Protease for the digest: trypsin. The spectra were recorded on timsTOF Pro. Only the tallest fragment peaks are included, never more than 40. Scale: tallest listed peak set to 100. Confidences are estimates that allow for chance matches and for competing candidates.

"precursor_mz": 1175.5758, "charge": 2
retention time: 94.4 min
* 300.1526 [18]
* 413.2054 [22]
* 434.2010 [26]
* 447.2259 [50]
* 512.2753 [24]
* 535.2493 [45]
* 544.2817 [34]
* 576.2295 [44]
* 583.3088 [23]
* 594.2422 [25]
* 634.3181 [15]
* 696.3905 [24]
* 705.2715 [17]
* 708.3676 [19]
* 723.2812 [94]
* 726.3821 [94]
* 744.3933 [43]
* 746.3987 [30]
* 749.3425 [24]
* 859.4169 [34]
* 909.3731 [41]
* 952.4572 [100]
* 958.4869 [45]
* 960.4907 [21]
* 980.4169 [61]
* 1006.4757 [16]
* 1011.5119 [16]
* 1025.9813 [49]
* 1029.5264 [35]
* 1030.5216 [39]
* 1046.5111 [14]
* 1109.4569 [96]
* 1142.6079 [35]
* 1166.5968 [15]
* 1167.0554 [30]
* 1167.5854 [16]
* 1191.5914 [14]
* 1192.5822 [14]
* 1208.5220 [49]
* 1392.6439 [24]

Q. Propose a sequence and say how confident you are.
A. EGIFPSIDVAIVEAC(cam)DVTSDGR, 98%

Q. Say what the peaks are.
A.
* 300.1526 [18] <b3>
* 413.2054 [22] <int(PSID)>
* 434.2010 [26] <y4>
* 447.2259 [50] <b4>
* 512.2753 [24] <int(PSIDV)>
* 535.2493 [45] <y5>
* 544.2817 [34] <b5>
* 576.2295 [44] <n/a>
* 583.3088 [23] <int(PSIDVA)>
* 594.2422 [25] <n/a>
* 634.3181 [15] <y6>
* 696.3905 [24] <n/a>
* 705.2715 [17] <n/a>
* 708.3676 [19] <n/a>
* 723.2812 [94] <n/a>
* 726.3821 [94] <b7-H2O>
* 744.3933 [43] <b7>
* 746.3987 [30] <n/a>
* 749.3425 [24] <y7>
* 859.4169 [34] <b8>
* 909.3731 [41] <y8>
* 952.4572 [100] <y18 2+>
* 958.4869 [45] <b9>
* 960.4907 [21] <n/a>
* 980.4169 [61] <y9>
* 1006.4757 [16] <n/a>
* 1011.5119 [16] <b10-H2O>
* 1025.9813 [49] <y19 2+>
* 1029.5264 [35] <b10>
* 1030.5216 [39] <b10 isotope>
* 1046.5111 [14] <n/a>
* 1109.4569 [96] <y10>
* 1142.6079 [35] <b11>
* 1166.5968 [15] <n/a>
* 1167.0554 [30] <prec-NH3 2+>
* 1167.5854 [16] <n/a>
* 1191.5914 [14] <n/a>
* 1192.5822 [14] <n/a>
* 1208.5220 [49] <y11>
* 1392.6439 [24] <y13>

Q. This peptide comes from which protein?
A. Acetyl-CoA hydrolase (EDS130_LOCUS43705, A0A815UDL7, Adineta ricciae), residues 108 to 129; it is shared, with other genes numbering 1.

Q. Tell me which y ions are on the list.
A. y4, y5, y6, y7, y8, y9, y10, y11, y13, y18 and y19.

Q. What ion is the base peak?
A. The peak at m/z 952.4572 is the ion y18 2+, which here means the last 18 residues (PSIDVAIVEACDVTSDGR), charge 2+.

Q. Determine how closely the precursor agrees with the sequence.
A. Calculation gives m/z 1175.5652, hence an error of +9.0 ppm.